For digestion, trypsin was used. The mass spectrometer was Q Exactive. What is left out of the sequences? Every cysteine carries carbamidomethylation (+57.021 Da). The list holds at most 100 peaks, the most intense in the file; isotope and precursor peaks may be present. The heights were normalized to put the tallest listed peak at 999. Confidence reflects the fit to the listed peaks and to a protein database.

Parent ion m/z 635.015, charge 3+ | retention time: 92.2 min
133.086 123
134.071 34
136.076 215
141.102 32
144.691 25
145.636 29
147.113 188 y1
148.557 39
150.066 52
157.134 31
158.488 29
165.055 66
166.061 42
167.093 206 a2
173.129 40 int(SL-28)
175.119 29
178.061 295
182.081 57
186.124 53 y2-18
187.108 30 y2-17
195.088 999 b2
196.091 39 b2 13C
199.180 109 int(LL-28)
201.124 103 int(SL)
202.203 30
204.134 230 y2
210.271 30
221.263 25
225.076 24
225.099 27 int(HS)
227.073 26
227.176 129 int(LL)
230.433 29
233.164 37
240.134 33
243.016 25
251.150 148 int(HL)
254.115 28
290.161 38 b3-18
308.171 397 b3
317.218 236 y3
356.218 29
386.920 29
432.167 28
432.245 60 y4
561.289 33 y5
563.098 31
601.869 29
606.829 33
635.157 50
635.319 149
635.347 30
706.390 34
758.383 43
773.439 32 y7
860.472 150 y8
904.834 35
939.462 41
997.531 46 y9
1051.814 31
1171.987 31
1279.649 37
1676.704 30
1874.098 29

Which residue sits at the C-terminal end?
Lysine, written K.

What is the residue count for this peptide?
18 residues.

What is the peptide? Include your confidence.
1) GHLLGSLDLHSLVEDLGK | 99%

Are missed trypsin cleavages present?
The peptide contains none.